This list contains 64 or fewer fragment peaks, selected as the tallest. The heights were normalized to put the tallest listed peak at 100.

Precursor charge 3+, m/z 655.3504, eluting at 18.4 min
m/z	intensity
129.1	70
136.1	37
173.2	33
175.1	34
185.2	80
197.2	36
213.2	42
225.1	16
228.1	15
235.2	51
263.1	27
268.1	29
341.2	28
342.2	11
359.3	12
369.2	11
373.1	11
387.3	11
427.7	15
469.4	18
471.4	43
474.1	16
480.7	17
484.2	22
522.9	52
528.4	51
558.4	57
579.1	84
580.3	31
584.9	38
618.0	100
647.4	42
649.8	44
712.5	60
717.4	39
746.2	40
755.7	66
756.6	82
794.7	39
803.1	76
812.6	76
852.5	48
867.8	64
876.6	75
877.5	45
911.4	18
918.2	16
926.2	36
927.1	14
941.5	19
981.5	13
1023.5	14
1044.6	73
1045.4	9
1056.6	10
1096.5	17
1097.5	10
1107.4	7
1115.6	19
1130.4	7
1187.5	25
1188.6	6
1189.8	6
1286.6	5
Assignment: IVQLSHVMDSHVSERVK (prob. 0.99)
Modified residues: none; Formula: C84H142N26O26S; Calculated monoisotopic mass: 1963.0309 Da; Mass error: -0.8 ppm; Explained intensity: 39%; Bonds covered: 11 of 16; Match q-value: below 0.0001; From protein: Pleckstrin homology domain-containing family G member 3 (Plekhg3, Q4VAC9); Residues: 1027-1043; Neutral mass: 1963.029 Da; Residues whose order the peaks leave open: V12-K17
Annotated peaks: 129.1 is y1-H2O; 185.2 is a2; 213.2 is b2; 228.1 is y2-H2O; 341.2 is b3; 359.3 is y6^2; 427.7 is y7^2; 471.4 is y8^2; 584.9 is y15^3; 618.0 is y16^3; 712.5 is y12^2; 717.4 is y6; 755.7 is y13^2; 812.6 is y14^2; 876.6 is y15^2; 926.2 is y16^2; 941.5 is y8; 1023.5 is b9; 1056.6 is y9; 1187.5 is y10; 1188.6 is y10 M+1; 1286.6 is y11

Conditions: The origin of the sample is Mus musculus. Protease for the digest: trypsin. Peptides were fragmented with HCD and the spectra were recorded on Orbitrap Fusion. Expect fragment mass errors of up to 0.5 m/z.